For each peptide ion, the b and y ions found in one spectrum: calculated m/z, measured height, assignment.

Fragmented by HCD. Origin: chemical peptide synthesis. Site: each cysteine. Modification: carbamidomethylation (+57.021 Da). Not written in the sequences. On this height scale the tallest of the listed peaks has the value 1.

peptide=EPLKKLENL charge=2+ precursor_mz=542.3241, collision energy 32
132.102	0.20 y1
227.103	0.59 b2
246.145	0.28 y2
340.187	0.08 b3
372.734	0.05 y6++
375.187	0.04 y3
419.755	0.04 b7++
429.276	0.09 y7++
476.777	1.00 b8++
477.803	0.51 y8++
488.271	0.03 y4
616.366	0.29 y5
744.461	0.37 y6
838.503	0.06 b7
857.545	0.19 y7
952.546	0.12 b8

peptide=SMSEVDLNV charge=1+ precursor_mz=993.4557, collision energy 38
219.080	1.00 b2
232.129	0.12 y2
306.112	0.48 b3
435.154	0.24 b4

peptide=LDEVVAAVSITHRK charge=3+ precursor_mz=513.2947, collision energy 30
147.113	0.21 y1
229.118	0.63 b2
303.214	0.04 y2
358.161	0.24 b3
371.222	0.10 y6++
420.756	0.06 y7++
440.273	0.06 y3
456.275	0.17 y8++
457.229	0.09 b4
491.793	0.52 y9++
541.320	1.00 y4
541.327	1.00 y10++
556.298	0.04 b5
590.862	0.36 y11++
654.405	0.09 y5
655.383	0.71 y12++
696.386	0.09 b13++
712.896	0.77 y13++
741.437	0.40 y6
840.505	0.17 y7
911.542	0.16 y8
982.579	0.19 y9
1081.648	0.05 y10

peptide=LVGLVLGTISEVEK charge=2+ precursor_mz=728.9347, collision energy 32
147.113	0.06 y1
213.160	0.39 b2
270.181	0.94 b3
276.155	0.07 y2
375.224	0.12 y3
383.265	0.47 b4
482.334	0.20 b5
504.266	0.10 y4
591.298	0.22 y5
595.418	0.03 b6
672.393	0.01 y13++
704.383	0.14 y6
805.430	0.14 y7
862.452	0.96 y8
975.536	1.00 y9
1074.604	0.61 y10
1187.688	0.06 y11
1244.710	0.58 y12
1343.778	0.03 y13